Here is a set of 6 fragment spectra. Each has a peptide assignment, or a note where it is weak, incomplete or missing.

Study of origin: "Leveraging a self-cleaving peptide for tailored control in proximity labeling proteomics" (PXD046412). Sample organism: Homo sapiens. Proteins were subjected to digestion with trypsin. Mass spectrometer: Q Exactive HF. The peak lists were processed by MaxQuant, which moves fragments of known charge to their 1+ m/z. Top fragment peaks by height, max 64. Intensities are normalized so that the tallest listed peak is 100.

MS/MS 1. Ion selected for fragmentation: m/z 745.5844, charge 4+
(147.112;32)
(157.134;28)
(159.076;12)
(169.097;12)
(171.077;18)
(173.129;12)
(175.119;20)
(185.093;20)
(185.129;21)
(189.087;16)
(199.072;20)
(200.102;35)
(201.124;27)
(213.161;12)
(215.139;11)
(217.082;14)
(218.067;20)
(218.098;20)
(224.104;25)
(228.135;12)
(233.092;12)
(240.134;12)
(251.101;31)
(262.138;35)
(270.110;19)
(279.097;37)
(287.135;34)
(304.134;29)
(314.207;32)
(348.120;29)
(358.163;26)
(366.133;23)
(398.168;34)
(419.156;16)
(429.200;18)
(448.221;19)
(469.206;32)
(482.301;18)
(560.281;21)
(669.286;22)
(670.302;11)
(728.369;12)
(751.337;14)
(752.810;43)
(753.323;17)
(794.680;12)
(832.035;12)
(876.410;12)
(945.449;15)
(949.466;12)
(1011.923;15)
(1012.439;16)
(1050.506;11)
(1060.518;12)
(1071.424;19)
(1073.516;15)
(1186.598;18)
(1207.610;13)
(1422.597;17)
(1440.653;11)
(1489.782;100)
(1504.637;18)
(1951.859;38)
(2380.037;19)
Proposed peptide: ESAQAIEDLAGFKDPAAGHTEESM(ox)TDDK [0.90]
Peak annotations: 147.112 is y1; 189.087 is y3^2; 199.072 is b2-H2O; 200.102 is int. AAG; 217.082 is b2; 240.134 is int. PAA; 262.138 is y2; 270.110 is b3-H2O; 287.135 is int. SAQ; 358.163 is int. IED; 398.168 is b4-H2O; 429.200 is int. AIED; 448.221 is int. GFKD; 469.206 is b5-H2O; 752.810 is y14^2; 1011.923 is y19^2; 1071.424 is y9; 1504.637 is y14; 1951.859 is y18; 2380.037 is y22

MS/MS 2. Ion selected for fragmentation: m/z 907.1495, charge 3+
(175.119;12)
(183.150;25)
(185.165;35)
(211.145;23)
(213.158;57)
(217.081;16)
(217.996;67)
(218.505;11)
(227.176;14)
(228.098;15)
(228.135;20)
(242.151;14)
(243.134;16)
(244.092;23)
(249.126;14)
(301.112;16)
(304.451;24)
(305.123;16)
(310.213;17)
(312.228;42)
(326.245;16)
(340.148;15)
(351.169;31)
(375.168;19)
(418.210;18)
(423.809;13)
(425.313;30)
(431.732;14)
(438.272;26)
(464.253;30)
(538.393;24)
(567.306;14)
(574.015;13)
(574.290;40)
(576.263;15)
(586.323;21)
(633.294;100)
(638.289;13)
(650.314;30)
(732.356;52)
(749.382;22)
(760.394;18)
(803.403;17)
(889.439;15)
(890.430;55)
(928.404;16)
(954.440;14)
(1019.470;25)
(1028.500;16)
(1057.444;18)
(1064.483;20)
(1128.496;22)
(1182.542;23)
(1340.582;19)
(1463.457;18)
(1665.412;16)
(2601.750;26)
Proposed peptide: VLVILLQTLLQDEIAEDYGELGM(ox)K [0.90]
Peak annotations: 185.165 is a2; 213.158 is b2; 312.228 is b3; 326.245 is int. LVI; 351.169 is y3; 425.313 is b4; 464.253 is y4; 538.393 is b5; 576.263 is y5-NH3; 633.294 is y6-NH3; 650.314 is y6; 749.382 is y7-CH4SO; 928.404 is y8; 1057.444 is y9; 1064.483 is y10-CH4SO; 1128.496 is y10

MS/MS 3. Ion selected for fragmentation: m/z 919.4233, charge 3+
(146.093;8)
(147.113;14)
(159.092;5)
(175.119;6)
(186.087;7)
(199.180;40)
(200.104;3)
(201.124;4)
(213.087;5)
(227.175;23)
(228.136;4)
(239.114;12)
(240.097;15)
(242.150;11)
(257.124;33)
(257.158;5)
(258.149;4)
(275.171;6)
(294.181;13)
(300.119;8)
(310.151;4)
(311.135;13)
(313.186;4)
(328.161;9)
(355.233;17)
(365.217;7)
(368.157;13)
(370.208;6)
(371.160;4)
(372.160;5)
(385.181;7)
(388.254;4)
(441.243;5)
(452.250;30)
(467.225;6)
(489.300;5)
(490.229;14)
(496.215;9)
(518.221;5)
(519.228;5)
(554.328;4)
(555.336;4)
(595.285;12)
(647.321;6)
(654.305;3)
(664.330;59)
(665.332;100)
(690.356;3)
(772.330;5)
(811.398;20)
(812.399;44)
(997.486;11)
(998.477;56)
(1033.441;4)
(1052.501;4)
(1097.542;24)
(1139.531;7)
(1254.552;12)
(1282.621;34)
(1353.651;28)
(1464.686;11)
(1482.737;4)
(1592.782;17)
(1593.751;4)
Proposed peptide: LLEDGEDFNLGDALDSSNSM(ox)QTIQK [0.90]
Peak annotations: 147.113 is y1; 199.180 is a2; 227.175 is b2; 257.158 is y2-H2O; 275.171 is y2; 388.254 is y3; 489.300 is y4; 772.330 is b7; 1033.441 is b9; 1052.501 is y9; 1139.531 is y10; 1254.552 is y11

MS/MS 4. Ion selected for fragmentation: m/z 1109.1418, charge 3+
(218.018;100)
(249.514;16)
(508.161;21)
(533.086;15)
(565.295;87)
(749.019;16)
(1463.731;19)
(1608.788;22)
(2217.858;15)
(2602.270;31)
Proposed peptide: DYNDLFDGDDMSNAGDFLNDNAVEIPSFSK [0.60]
Peak annotations: 508.161 is b4; 565.295 is y5; 2217.858 is b20-NH3

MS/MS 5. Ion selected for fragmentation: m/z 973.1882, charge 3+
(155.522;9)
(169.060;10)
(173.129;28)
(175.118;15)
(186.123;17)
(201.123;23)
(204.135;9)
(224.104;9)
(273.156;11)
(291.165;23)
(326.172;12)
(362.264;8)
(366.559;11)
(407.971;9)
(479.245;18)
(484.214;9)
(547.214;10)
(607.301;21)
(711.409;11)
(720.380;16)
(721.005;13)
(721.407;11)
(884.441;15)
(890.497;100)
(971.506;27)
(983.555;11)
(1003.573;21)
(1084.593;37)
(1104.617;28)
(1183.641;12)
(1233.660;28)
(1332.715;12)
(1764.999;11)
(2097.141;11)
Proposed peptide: SLSGKPSGSLGIVSNNSVETIGLLQSTSGK [0.90]
Peak annotations: 173.129 is a2; 186.123 is y2-H2O; 201.123 is b2; 204.135 is y2; 273.156 is y3-H2O; 291.165 is y3; 479.245 is y5; 607.301 is y6; 720.380 is y7; 890.497 is y9; 971.506 is b11; 1003.573 is y10; 1084.593 is b12; 1104.617 is y11; 1183.641 is b13; 1233.660 is y12; 1332.715 is y13

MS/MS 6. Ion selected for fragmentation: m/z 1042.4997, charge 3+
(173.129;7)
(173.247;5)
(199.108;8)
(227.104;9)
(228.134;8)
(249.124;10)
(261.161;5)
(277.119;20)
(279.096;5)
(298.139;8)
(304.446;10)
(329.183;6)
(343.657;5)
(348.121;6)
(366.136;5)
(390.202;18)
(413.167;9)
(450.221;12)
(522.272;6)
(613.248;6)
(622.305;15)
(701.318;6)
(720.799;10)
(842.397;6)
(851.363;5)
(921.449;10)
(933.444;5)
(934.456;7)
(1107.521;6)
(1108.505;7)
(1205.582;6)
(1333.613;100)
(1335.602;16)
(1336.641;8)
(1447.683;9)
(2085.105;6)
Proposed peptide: EFLVSGSNVEAAM(ox)SLQLPEADAEVTASESK [0.60]
Peak annotations: 199.108 is int. PE-CO; 227.104 is int. PE; 249.124 is a2; 261.161 is int. FL; 277.119 is b2; 298.139 is int. PEA; 329.183 is int. SLQ; 390.202 is b3; 413.167 is int. PEAD; 450.221 is y4; 613.248 is int. PEADAE; 622.305 is y6; 921.449 is y9; 1107.521 is y11; 1333.613 is y13